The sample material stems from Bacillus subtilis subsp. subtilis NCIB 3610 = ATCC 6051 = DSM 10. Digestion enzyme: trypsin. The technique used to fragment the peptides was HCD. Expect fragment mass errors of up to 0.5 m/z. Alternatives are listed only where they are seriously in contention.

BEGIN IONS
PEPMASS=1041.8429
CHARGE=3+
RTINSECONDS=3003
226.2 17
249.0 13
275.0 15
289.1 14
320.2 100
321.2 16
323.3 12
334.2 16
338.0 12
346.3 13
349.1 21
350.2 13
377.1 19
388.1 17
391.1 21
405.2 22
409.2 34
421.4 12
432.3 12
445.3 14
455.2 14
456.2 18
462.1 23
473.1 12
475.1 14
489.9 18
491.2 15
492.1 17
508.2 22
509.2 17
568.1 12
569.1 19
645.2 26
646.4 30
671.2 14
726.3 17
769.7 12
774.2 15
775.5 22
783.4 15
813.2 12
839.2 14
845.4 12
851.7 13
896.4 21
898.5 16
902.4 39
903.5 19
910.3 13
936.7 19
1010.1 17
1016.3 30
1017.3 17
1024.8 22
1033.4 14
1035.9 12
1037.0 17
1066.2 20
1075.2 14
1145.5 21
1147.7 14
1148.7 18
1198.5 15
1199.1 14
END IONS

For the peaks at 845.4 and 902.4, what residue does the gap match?
Subtraction gives 57.0, which matches the residue mass of glycine (G) (57.0).

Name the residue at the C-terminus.
It is arginine (R).

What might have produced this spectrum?
VGYLGPAATFTHLAVSSC(+57.02)FQNGAEHVAYR - 99%

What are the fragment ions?
- y(2), 338.0
- y(3), 409.2
- y(4), 508.2
- y(5), 645.2
- y(5)^2, 323.3
- y(6), 774.2
- y(7), 845.4
- y(8), 902.4
- y(9), 1016.3
- y(11)^2, 646.4
- y(12)^2, 726.3
- y(14)^2, 813.2
- y(16)^2, 898.5
- y(20)^2, 1147.7
- b(3), 320.2
- y(3)-18, 391.1
- y(4)-17, 491.2
- precursor-18^3, 1035.9
- y(8) 13C, 903.5
- y(9) 13C, 1017.3

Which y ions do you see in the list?
y2, y3, y4, y5, y6, y7, y8, y9, y11, y12, y14, y16 and y20.

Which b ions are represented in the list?
b3.

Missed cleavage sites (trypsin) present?
The peptide contains none.

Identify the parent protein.
Prephenate dehydratase (pheA, P21203), residues 3 to 31.